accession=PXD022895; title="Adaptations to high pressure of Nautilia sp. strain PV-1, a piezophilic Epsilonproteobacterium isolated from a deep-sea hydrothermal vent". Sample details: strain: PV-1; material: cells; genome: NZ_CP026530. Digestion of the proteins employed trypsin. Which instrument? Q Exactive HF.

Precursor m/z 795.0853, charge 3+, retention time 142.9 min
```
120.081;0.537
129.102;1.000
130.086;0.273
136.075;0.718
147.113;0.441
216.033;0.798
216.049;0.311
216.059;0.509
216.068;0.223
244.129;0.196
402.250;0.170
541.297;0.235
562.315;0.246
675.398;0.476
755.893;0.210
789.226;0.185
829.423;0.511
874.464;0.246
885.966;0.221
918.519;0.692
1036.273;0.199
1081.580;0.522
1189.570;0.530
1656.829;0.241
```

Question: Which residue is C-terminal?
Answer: That is lysine (K).

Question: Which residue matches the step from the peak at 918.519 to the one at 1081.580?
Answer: Delta = 163.061; match: tyrosine (Y) (residue mass 163.063).

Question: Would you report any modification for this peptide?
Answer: Nope.

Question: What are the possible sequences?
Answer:
  KDEQLIFAEDLYDKLTSAGVK: confident

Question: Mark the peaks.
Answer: {"immonium F": 120.08, "y1-H2O+": 129.10, "y1-NH3+": 130.09, "immonium Y": 136.08, "y1+": 147.11, "b2+": 244.13, "y8++": 402.25, "y10++": 541.30, "y6+": 562.32, "y7+": 675.40, "b7+": 874.46, "y9+": 918.52, "y10+": 1081.58, "b10+": 1189.57, "y15+": 1656.83}

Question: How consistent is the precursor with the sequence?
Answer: m/z (calc) = 795.0846; error = +0.9 ppm.

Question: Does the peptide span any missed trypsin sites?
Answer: 2, namely after K1 and K14.

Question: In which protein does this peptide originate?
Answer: Proline--tRNA ligase (proS, B9LA07, Nautilia profundicola), residues 489 to 509.

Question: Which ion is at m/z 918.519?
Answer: m/z 918.519 is labelled y9+, which refers to the last 9 residues (DKLTSAGVK), charge 1+.